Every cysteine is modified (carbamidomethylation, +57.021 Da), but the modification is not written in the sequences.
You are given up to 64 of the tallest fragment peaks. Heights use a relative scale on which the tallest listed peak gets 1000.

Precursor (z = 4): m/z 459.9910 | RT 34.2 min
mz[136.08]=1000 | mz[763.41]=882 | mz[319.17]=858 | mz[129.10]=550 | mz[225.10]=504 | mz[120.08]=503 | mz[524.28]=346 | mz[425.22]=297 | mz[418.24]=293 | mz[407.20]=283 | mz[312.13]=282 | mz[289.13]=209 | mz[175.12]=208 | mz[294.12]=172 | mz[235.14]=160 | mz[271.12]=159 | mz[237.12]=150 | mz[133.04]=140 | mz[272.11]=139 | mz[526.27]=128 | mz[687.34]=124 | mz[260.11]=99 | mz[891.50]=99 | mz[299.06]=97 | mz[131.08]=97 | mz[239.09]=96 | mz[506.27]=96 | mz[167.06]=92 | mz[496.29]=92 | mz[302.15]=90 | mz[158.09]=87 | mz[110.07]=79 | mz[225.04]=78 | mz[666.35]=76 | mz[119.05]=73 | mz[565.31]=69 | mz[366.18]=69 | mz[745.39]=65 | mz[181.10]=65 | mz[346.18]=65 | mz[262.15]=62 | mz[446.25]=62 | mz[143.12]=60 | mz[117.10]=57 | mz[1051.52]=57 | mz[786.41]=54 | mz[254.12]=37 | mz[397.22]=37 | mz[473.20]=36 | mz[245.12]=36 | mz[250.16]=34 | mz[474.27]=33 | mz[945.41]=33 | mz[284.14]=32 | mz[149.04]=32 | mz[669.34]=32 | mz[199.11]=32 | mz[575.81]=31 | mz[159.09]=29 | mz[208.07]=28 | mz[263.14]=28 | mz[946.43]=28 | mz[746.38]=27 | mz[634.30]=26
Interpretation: SHSLVYVCKPTFVGSR (prob. 99%)
Modifications: only the fixed ones | Formula: C82H129N23O23S | Calculated monoisotopic mass: 1835.9352 Da | Precursor error: -0.2 ppm | Share of listed intensity explained: 80% | Source protein: Dickkopf-related protein 3 (DKK3, Q9UBP4) | Taxon: Homo sapiens | Measured neutral mass: 1835.935 Da | Order not fixed by the main ion series: S1-H2
Peak annotations:
110.07: immonium H
120.08: immonium F
133.04: immonium C(cam)
136.08: immonium Y
158.09: y1-NH3
175.12: y1
181.10: internal PT-H2O
199.11: internal PT
225.10: b2
235.14: internal VY-CO
245.12: y2-NH3
260.11: internal VC
262.15: y2
263.14: internal VY
284.14: a3
289.13: internal CK
294.12: b3-H2O
302.15: y3-NH3
312.13: b3
319.17: y3
346.18: internal PTF
397.22: a4
407.20: b4-H2O
418.24: y4
425.22: b4
446.25: y8 2+
474.27: internal KPTF
496.29: a5
506.27: b5-H2O
524.28: b5
526.27: y9 2+
565.31: y5
575.81: y10 2+
666.35: y6
669.34: b6-H2O
687.34: b6
745.39: y7-H2O
746.38: y7-NH3
763.41: y7
786.41: b7
891.50: y8
1051.52: y9

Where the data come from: Origin (species): Homo sapiens. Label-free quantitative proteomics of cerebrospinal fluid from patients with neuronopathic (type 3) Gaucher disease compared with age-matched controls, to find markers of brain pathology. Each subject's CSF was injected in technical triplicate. The sample: material: cerebrospinal fluid; method: label-free nanoLC-MS/MS, Q Exactive DDA Top12. Peptides were fragmented with HCD.